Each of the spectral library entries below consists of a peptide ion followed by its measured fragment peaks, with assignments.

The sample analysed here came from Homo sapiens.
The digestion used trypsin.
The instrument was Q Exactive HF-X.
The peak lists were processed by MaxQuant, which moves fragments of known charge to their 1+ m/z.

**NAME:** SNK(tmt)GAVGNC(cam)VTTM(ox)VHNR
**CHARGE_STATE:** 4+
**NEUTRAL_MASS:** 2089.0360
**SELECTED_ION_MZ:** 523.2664
m/z rel_int assignment
101.071 5.23
110.071 20.35 H immonium
112.087 5.84 R-NH3 immonium
115.050 4.42
132.077 4.03
133.043 10.69 C(cam) immonium
157.061 7.97
157.126 6.57
172.072 5.44
173.150 4.10
175.119 31.42 y1
185.056 5.04 b2-NH3
202.083 16.76 b2
215.986 11.32
223.171 4.37
230.171 100.00 intact tag
232.112 11.87
241.094 12.43
258.690 8.10
289.163 12.57 y2
313.244 9.64
330.207 4.22
330.272 13.90
332.103 12.18 int GNC(cam)
376.277 5.78
426.221 12.87 y3
430.279 4.10
432.315 5.30
433.481 12.32
433.681 19.58
433.881 21.70
472.309 7.40
486.325 5.36 int K(tmt)GA
498.816 4.38
506.280 4.80
519.085 4.60
525.291 6.39 y4
559.343 13.24 b3
585.357 6.60
585.393 4.04 int K(tmt)GAV
608.329 9.49 y5-CH4SO
616.364 11.76 b4
659.406 5.70 a5
687.401 16.71 b5
709.376 17.64 y6-CH4SO
712.458 7.40
767.778 4.52
768.117 10.82
769.787 5.20
773.373 5.99 y6
810.424 39.01 y7-CH4SO
874.424 6.51 y7
875.425 6.52 y7 13C
909.492 5.21 y8-CH4SO
910.497 5.33 y8-CH4SO 13C
1451.924 8.12
1523.966 9.44
1620.016 4.18
1917.192 8.33
1933.202 8.43
1934.071 7.74
2007.254 21.74
2091.189 17.75
2458.456 37.48
Estimated confidence: 99%